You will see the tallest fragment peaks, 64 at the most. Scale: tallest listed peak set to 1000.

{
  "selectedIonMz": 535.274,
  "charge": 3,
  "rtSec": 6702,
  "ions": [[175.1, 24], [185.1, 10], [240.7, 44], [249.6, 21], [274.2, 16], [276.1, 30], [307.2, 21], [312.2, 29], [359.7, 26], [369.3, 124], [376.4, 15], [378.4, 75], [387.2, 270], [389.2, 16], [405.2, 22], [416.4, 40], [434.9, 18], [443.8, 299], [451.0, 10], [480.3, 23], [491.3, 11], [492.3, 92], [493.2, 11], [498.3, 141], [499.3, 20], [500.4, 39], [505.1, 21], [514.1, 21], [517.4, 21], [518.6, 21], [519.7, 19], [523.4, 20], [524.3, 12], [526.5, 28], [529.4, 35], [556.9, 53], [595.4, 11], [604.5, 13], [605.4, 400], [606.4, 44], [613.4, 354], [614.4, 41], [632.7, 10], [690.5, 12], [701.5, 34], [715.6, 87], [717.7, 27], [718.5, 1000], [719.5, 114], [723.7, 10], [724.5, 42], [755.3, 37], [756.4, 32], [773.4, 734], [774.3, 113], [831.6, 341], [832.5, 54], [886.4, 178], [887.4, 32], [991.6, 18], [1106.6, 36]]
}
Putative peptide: [TMT6plex]-FDLLIC[Carbamidomethyl]DEGHR
Match confidence: 99%
Modifications: a TMT 6/10/11-plex tag on the N-terminus and carbamidomethylation on C6
Formula: C67[13C]4H111N18[15N]O21S
Calculated mass: 1602.8027 Da
Bond coverage: 9 of 10
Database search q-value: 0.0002
Ions assigned: 175.1 is y1, 249.6 is y4^2+, 307.2 is y5^2+, 312.2 is y2, 369.3 is y3, 387.2 is y6^2+, 416.4 is b5^2+, 443.8 is y7^2+, 480.3 is y4-H2O, 492.3 is b2, 493.2 is b2 iso1, 498.3 is y4, 499.3 is y4 iso1, 500.4 is y8^2+, 556.9 is y9^2+, 605.4 is b3, 606.4 is b3 iso1, 613.4 is y5, 715.6 is b10^2+, 718.5 is b4, 719.5 is b4 iso1, 755.3 is y6-H2O, 773.4 is y6, 774.3 is y6 iso1, 831.6 is b5, 832.5 is b5 iso1, 886.4 is y7, 887.4 is y7 iso1, 1106.6 is b7

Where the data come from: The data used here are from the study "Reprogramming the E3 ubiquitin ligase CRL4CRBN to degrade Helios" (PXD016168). Taxonomy: Homo sapiens. Recorded for this sample: run type: fraction series; strain: Jurkat; material: cells; health: T-cell acute lymphoblastic leukemia cell line; time: 4 hours; tmt channels: vehicle (DMSO) x3, ALV1 1 µM, ALV2 1 µM; fraction: 24. Enzyme: trypsin. Recorded with CID fragmentation (instrument: Orbitrap Fusion Lumos). Fragments were measured at unit resolution, so match them within 0.5 m/z.